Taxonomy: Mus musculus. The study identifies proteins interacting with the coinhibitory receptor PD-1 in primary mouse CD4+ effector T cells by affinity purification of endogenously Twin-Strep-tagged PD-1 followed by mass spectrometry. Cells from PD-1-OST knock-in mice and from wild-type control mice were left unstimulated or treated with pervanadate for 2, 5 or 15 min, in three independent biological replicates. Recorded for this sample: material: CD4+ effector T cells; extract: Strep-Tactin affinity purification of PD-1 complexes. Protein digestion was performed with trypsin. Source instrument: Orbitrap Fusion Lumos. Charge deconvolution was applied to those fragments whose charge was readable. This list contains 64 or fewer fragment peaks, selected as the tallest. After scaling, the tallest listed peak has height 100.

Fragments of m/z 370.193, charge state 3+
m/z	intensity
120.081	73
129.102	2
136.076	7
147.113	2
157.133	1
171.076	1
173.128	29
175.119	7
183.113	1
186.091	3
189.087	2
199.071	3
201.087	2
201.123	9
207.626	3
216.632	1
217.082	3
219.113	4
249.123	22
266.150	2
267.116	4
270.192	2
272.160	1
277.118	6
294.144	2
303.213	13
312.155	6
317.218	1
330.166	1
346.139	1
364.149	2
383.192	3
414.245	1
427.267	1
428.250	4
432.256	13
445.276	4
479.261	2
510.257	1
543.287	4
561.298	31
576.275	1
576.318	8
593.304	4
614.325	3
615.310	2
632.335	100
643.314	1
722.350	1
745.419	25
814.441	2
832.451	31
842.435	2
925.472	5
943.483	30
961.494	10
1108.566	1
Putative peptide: FESLAEEKR (prob. 99%)
PTMs: none | Monoisotopic mass: 1107.5560 Da | Explained intensity: 86% | Cleavages seen: 8 of 8 | Protein: Hematopoietic lineage cell-specific protein (Hcls1, P49710) | Protein positions: 242-250 | Protein's organism: Mus musculus | Residues the ladder does not order: none
Marked peaks:
120.081	73	Imm-F
129.102	2	n/a
136.076	7	n/a
147.113	2	n/a
157.133	1	n/a
171.076	1	n/a
173.128	29	internal SL-CO
175.119	7	y1+
183.113	1	internal SL-H2O
186.091	3	n/a
189.087	2	internal ES-CO
199.071	3	internal ES-H2O
201.087	2	internal AE
201.123	9	internal SL
207.626	3	y3-H2O++
216.632	1	y3++
217.082	3	internal ES
219.113	4	n/a
249.123	22	a2+
266.150	2	n/a
267.116	4	n/a
270.192	2	n/a
272.160	1	internal SLA
277.118	6	b2+
294.144	2	n/a
303.213	13	y2+
312.155	6	internal ESL-H2O
317.218	1	n/a
330.166	1	internal ESL
346.139	1	b3-H2O+
364.149	2	b3+
383.192	3	n/a
414.245	1	y3-H2O+
427.267	1	n/a
428.250	4	n/a
432.256	13	y3+
445.276	4	n/a
479.261	2	n/a
510.257	1	n/a
543.287	4	y4-H2O+
561.298	31	y4+
576.275	1	n/a
576.318	8	n/a
593.304	4	n/a
614.325	3	y5-H2O+
615.310	2	y5-NH3+
632.335	100	y5+
643.314	1	n/a
722.350	1	n/a
745.419	25	y6+
814.441	2	y7-H2O+
832.451	31	y7+
842.435	2	n/a
925.472	5	n/a
943.483	30	y8-H2O+
961.494	10	y8+
1108.566	1	precursor+